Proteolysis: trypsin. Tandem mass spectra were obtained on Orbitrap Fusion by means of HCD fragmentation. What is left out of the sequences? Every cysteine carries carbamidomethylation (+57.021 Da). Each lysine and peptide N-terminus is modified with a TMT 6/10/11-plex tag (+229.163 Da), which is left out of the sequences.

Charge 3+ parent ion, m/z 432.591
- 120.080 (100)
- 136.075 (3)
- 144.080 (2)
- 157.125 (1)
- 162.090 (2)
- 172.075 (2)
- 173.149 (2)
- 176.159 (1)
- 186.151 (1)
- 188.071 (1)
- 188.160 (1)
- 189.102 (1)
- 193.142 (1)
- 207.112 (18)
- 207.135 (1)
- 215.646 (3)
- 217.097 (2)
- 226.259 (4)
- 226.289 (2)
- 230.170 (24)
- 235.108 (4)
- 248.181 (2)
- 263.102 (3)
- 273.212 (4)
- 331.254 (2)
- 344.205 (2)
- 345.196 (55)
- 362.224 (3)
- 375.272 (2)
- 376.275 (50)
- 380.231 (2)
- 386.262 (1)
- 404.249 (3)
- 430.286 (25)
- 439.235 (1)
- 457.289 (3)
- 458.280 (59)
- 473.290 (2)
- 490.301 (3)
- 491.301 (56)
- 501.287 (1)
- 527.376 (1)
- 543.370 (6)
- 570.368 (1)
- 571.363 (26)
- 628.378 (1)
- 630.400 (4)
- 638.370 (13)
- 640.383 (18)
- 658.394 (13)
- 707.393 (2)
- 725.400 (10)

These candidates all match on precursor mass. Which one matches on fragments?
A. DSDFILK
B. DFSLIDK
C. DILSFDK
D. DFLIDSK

C, which is DILSFDK. Count of matched b and y ions: 2 for A, 3 for B, 8 for C and 2 for D.

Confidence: 0.99
Marked peaks: [(120.080, "imm F"), (458.280, "b2"), (491.301, "y2"), (345.196, "b1"), (376.275, "y1"), (571.363, "b3"), (430.286, "a2"), (230.170, "whole tag"), (640.383, "b4-H2O"), (207.112, "int(SF-CO)"), (638.370, "y3"), (658.394, "b4"), (725.400, "y4"), (543.370, "a3"), (630.400, "a4"), (235.108, "int(SF)"), (263.102, "int(FD)"), (707.393, "y4-H2O"), (217.097, "int(SF-H2O)"), (473.290, "y2-H2O")]